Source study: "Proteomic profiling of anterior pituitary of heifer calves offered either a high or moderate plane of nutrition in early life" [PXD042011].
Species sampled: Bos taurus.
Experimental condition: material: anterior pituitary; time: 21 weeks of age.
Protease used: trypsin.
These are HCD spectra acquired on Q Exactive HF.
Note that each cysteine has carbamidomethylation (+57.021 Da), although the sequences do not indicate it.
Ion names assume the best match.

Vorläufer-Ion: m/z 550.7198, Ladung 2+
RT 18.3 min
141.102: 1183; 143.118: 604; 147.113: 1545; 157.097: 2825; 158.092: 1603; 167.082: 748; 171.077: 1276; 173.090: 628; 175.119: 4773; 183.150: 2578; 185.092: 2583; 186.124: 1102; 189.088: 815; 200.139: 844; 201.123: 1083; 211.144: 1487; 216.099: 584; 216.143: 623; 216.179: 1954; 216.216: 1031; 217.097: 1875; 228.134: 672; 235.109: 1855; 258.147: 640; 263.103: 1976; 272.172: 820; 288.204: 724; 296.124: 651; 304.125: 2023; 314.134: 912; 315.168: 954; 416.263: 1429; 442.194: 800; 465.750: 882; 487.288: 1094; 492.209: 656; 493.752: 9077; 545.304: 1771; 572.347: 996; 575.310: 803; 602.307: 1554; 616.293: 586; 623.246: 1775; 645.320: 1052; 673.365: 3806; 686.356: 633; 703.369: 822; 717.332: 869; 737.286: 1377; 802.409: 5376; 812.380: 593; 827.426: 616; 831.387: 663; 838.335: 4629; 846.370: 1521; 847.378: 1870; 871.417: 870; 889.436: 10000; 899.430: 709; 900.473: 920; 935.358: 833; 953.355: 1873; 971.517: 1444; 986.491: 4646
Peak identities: 235.109 -> a2; 263.103 -> b2; 492.209 -> y4; 623.246 -> y5; 737.286 -> y6; 838.335 -> y7; 935.358 -> y8-H2O; 953.355 -> y8
Match: FDTNMRSDD
Assignment confidence: probable, 90%
Mods: none; Elemental formula: C43H65N13O19S; Calculated monoisotopic mass: 1099.4240 Da; Mass error: +0.9 ppm; Explained intensity: 14%; Bonds covered: 5 of 8; Neutral mass: 1099.425 Da; Residues the ladder does not order: R6-D9
Likely interfering peptide: IPSEQEQLR, charge 2, m/z 550.29; its peaks: 175.119 -> y1; 211.144 -> b2; 288.204 -> y2; 416.263 -> y3; 545.304 -> y4; 673.365 -> y5; 802.409 -> y6; 812.380 -> b7; 889.436 -> y7; 986.491 -> y8